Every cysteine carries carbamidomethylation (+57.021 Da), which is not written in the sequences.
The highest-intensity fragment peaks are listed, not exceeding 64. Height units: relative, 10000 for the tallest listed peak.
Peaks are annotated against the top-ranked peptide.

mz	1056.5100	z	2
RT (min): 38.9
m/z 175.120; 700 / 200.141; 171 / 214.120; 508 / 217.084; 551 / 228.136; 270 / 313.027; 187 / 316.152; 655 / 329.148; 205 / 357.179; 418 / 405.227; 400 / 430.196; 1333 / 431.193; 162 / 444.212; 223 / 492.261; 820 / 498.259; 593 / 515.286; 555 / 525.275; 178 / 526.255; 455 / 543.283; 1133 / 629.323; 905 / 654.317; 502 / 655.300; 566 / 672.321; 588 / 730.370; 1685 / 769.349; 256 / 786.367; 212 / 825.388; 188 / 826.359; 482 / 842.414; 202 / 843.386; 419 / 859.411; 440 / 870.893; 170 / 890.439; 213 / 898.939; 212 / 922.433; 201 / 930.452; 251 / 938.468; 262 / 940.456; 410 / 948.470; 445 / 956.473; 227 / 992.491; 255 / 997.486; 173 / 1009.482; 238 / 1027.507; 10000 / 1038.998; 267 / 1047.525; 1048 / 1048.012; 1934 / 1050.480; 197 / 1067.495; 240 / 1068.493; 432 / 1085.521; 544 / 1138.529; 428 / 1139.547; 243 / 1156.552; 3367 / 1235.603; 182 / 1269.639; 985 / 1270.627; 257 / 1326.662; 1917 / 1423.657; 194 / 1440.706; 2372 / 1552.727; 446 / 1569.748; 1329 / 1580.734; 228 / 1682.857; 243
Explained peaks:
175.120 → y1 +R
405.227 → y3 +MV
492.261 → y4 +S
629.323 → y5 +H
730.370 → y6 +T
859.411 → y7 +E
930.452 → y8 +A
1027.507 → y9 +P
1156.552 → y10 +E
1269.639 → y11 +L
1326.662 → y12 +G
1440.706 → y13 +N
1569.748 → y14 +E
1682.857 → y15 +L
898.939 → y16++ +N
948.470 → y17++ +V
217.084 → b2 +TD
316.152 → b3 +V
430.196 → b4 +N
543.283 → b5 +L
672.321 → b6 +E
786.367 → b7 +N
843.386 → b8 +G
956.473 → b9 +L
1085.521 → b10 +E
1009.482 → y9-H2O
1138.529 → y10-H2O
1423.657 → y13-NH3
1552.727 → y14-NH3
890.439 → y16-NH3++
997.486 → y18-NH3++
525.275 → b5-H2O
526.255 → b5-NH3
654.317 → b6-H2O
655.300 → b6-NH3
769.349 → b7-NH3
825.388 → b8-H2O
826.359 → b8-NH3
938.468 → b9-H2O
1067.495 → b10-H2O
1068.493 → b10-NH3
1235.603 → b12-H2O
515.286 → a5
1047.525 → p-H2O++
1048.012 → p-NH3++
200.141 → internal NL-CO
214.120 → internal VN
228.136 → internal NL
329.148 → internal DVN
357.179 → internal NLE
Peptide matches:
* TDVNLENGLEPAETHSMVR 0.99
Modifications: none; Monoisotopic mass: 2110.9953 Da; Backbone bonds with an ion: 16 of 18; Protein's organism: Homo sapiens; Order not shown by the fragments: T1-D2, M17-V18

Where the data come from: The origin of the sample is Homo sapiens. Protease used: trypsin. For these spectra the fragmentation method was HCD.